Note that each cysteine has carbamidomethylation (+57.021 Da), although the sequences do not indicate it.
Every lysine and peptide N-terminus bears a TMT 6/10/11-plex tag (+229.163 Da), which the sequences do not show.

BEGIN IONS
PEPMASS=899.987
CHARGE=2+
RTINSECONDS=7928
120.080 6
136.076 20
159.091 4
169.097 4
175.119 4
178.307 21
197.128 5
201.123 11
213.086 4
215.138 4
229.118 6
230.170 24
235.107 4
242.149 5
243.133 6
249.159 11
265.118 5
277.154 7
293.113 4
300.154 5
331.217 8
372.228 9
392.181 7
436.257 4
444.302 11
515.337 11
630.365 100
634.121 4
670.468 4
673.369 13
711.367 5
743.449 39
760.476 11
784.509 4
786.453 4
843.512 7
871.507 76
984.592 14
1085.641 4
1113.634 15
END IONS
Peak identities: 630.365 b4, 871.507 b6, 743.449 b5, 230.170 tag ion, 136.076 imm(Y), 1113.634 b8, 984.592 b7, 201.123 int DL-CO, 515.337 b3, 444.302 b2, 331.217 b1, 843.512 a6, 277.154 y2-H2O, 392.181 y3-H2O, 243.133 int LE, 229.118 int DL, 242.149 int LQ, 300.154 int LAD, 265.118 int EY-CO, 215.138 int LE-CO, 1085.641 a8, 293.113 int EY
Possible sequences:
* TLADLQLEYLDLY (secure, 99%)
Modified residues: only the fixed ones
Calculated monoisotopic mass: 1797.9603 Da
Intensity explained: 76%
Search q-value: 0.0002
Neutral mass: 1797.959 Da
Peptide ends: one end was not made by the enzyme
Residues whose order the peaks leave open: Y9-Y13

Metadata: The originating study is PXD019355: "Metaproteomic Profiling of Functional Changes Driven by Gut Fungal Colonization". Species sampled: Mus musculus. Experimental condition: material: jejunal tissue. Protein digestion was performed with trypsin. MS instrument: Orbitrap Fusion Lumos | fragmentation: HCD.